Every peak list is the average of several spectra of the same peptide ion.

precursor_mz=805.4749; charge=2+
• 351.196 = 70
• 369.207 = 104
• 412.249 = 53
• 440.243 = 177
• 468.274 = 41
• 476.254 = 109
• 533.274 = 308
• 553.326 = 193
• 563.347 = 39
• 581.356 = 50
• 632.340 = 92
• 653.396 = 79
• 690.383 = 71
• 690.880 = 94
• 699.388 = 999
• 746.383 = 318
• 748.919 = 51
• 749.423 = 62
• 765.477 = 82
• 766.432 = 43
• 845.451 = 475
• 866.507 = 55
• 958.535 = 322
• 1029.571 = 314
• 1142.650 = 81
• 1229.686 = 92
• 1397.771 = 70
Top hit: LVPASLAIVNVGPGFR
Confidence: 99%
Formula: C75H124N20O19
Explained intensity: 93%
Bond coverage: 11 of 15
Peak assignments: 369.207 -> int. PASL | 440.243 -> int. PASLA | 468.274 -> b5 | 476.254 -> y4 | 533.274 -> y5 | 553.326 -> int. PASLAI | 563.347 -> b6-18 | 581.356 -> b6 | 632.340 -> y6 | 690.383 -> y14-18^2+ | 690.880 -> y14-17^2+ | 699.388 -> y14^2+ | 746.383 -> y7 | 748.919 -> y15^2+ | 749.423 -> y15^2+ iso1 | 765.477 -> b8 | 845.451 -> y8 | 958.535 -> y9 | 1029.571 -> y10 | 1142.650 -> y11 | 1229.686 -> y12 | 1397.771 -> y14

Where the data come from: Biological source: Zea mays. Dissociation method: CID.